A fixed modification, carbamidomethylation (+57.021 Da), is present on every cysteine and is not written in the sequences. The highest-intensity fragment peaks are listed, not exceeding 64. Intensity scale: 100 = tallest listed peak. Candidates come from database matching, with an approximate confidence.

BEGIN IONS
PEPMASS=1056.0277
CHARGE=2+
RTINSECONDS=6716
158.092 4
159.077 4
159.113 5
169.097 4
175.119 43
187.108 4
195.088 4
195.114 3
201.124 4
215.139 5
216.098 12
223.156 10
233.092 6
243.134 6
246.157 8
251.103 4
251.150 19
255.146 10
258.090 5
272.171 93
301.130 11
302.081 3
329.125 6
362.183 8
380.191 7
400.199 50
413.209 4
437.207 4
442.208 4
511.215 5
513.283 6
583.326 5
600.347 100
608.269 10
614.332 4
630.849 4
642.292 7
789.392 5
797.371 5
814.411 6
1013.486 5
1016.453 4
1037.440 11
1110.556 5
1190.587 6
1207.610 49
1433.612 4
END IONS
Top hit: VYHLEFDPPPSNDPGLSAR, 90%
Formula: C95H139N25O30
Calculated mass: 2110.0120 Da
Error: +13.7 ppm
Intensity explained: 63%
Cleavages seen: 8 of 18
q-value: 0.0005
Fragment annotation:
mz,ion
158.092,y1-NH3
159.077,internal SA
175.119,y1
195.114,internal PP
201.124,internal LS
215.139,internal LE-CO
223.156,internal HL-CO
243.134,internal LE
246.157,y2
251.150,internal HL
301.130,internal YH
362.183,internal HLE-H2O
380.191,internal HLE
400.199,b3
511.215,internal PPSND
513.283,b4
583.326,y6-NH3
600.347,y6
608.269,internal PPPSND
789.392,b6
1110.556,y11
1190.587,y12-NH3
1207.610,y12

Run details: The biological material was derived from Chlamydomonas reinhardtii. Experimental condition: strain: M32; genotype: wild type; material: isolated cilia. Peptides were generated by digestion with trypsin. Fragmentation was carried out by HCD, with Q Exactive HF as the instrument.